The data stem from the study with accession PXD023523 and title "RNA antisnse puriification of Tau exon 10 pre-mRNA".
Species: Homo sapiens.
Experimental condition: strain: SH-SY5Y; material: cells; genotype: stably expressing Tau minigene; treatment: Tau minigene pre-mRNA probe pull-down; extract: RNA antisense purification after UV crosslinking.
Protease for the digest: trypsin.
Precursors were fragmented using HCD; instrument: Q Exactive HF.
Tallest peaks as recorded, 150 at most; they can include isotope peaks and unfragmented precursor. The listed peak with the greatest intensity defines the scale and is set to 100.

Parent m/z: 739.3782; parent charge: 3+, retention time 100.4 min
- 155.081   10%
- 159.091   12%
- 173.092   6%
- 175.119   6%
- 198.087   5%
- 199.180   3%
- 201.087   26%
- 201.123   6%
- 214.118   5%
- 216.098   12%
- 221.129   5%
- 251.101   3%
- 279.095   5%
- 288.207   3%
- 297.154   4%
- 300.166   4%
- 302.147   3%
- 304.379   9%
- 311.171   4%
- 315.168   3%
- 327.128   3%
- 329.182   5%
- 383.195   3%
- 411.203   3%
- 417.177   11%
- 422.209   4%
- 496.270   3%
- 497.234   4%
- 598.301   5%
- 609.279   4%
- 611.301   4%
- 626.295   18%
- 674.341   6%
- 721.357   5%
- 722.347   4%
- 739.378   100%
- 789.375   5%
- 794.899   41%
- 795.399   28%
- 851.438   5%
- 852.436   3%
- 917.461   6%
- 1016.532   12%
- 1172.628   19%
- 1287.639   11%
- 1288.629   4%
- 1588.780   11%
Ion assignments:
155.081	int PG
173.092	a2
175.119	y1
198.087	int NT-H2O
201.087	b2
214.118	int VN
216.098	int NT
297.154	int VNT-H2O
302.147	int PGF
311.171	int NTI-H2O
315.168	int VNT
329.182	int NTI
417.177	int PGFD
497.234	b5-H2O
611.301	b6-NH3
674.341	y6
739.378	precursor^3
789.375	y7
794.899	y15^2
795.399	y15^2 iso1
851.438	y16^2
917.461	y8
1016.532	y9
1172.628	y11
1287.639	y12
1588.780	y15
Leading candidate: AEVNTIPGFDGVVKDAEEAVR (99%)
Modified residues: none
Precursor mass error: +0.3 ppm
Share of listed intensity explained: 76%
Backbone bonds with an ion: 10 of 20
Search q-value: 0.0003
Measured neutral mass: 2215.113 Da